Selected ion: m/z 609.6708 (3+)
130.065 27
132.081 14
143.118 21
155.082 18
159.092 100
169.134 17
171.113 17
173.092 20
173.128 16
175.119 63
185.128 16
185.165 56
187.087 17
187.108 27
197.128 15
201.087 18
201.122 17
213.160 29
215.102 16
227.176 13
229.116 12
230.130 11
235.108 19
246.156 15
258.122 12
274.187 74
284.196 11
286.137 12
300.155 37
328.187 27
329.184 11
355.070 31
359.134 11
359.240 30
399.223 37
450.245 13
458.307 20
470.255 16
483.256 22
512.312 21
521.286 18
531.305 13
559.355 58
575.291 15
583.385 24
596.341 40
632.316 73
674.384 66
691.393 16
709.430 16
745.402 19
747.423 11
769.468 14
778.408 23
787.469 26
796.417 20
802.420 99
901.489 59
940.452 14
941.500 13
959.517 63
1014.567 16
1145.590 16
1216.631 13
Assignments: {"159.092": "immonium W", "674.384": "y6", "175.119": "y1", "959.517": "y9", "559.355": "y5", "185.165": "a2", "300.155": "DAL internal", "399.223": "b4", "359.240": "y3", "213.160": "b2", "328.187": "b3", "787.469": "y7", "512.312": "b5", "458.307": "y4", "1145.590": "y10", "246.156": "y2", "1216.631": "y11", "941.500": "y9-H2O", "359.134": "WGD internal", "284.196": "ALV internal", "329.184": "y6-NH3++"}
First choice: LVDALVAWGDLDTVLAR, probability 99%
PTMs: none
Precursor error: -1.8 ppm
Intensity explained: 42%
Bond coverage: 14 of 16
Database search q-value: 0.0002
Protein match: Luciferase-like domain-containing protein (FRAAL6623, Q0RBE0)
Protein positions: 234-250
Observed mass: 1825.991 Da

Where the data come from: The analysed material came from Frankia alni ACN14a. Sample details: strain: ACN14a. Cleavage enzyme: trypsin. These spectra were measured on Q Exactive.